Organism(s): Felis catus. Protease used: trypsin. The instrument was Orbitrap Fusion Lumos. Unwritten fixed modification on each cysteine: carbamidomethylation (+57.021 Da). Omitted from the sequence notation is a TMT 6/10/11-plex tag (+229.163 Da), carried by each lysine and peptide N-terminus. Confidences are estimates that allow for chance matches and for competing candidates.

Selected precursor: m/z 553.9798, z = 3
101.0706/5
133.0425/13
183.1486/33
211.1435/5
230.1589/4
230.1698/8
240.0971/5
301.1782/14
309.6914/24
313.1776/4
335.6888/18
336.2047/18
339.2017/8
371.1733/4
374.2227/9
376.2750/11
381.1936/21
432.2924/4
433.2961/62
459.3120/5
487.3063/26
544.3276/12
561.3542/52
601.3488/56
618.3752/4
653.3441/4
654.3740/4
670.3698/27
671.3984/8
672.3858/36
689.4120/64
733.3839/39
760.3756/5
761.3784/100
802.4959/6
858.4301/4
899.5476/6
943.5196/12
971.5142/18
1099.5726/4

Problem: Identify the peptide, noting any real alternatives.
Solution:
* SGINCPIQQGK - very high

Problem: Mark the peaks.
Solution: b5 = 761.3784, y4 = 689.4120, y2 = 433.2961, b4 = 601.3488, y3 = 561.3542, a5 = 733.3839, y4-NH3 = 672.3858, internal PI-CO = 183.1486, b3 = 487.3063, b7 = 971.5142, imm. C(cam) = 133.0425, a7 = 943.5196, y3-NH3 = 544.3276, y1 = 376.2750, b2 = 374.2227, intact tag = 230.1698, internal PIQ = 339.2017, y4-H2O = 671.3984, y5 = 802.4959, y6 = 899.5476, a3 = 459.3120, internal PI = 211.1435, imm. Q = 101.0706, b6 = 858.4301, internal CPI = 371.1733, b8 = 1099.5726